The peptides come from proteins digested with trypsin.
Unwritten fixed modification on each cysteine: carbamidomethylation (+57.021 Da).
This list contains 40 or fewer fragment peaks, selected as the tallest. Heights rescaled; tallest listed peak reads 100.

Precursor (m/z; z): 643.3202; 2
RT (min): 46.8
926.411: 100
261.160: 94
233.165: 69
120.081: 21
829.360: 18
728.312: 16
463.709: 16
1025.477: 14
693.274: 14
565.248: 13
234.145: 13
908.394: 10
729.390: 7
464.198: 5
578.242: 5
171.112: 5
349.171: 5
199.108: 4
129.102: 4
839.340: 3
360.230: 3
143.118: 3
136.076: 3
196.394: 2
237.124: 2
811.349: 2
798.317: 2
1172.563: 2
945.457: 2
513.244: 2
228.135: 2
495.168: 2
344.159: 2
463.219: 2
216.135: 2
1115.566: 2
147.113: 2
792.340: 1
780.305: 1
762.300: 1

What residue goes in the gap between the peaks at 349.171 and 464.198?
It works out to 115.027, which fits aspartate (D) (residue mass 115.027).

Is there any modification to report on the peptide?
No reportable modification.

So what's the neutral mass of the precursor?
Take the m/z, subtract 1.00728, multiply what remains by 2, and you get 1284.626 Da.

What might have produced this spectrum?
LFVPTYTDDSK, probability 99%

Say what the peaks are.
120.081 is immonium F, 129.102 is y1-H2O, 136.076 is immonium Y, 147.113 is y1, 171.112 is internal PT-CO, 199.108 is internal PT, 216.135 is y2-H2O, 233.165 is a2, 234.145 is y2, 261.160 is b2, 349.171 is y3, 360.230 is b3, 463.219 is internal PTYT, 463.709 is y8++, 464.198 is y4, 513.244 is y9++, 565.248 is y5, 578.242 is internal PTYTD, 693.274 is internal PTYTDD, 728.312 is y6, 811.349 is y7-H2O, 829.360 is y7, 908.394 is y8-H2O, 926.411 is y8, 1025.477 is y9, 1172.563 is y10

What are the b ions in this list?
b2 and b3.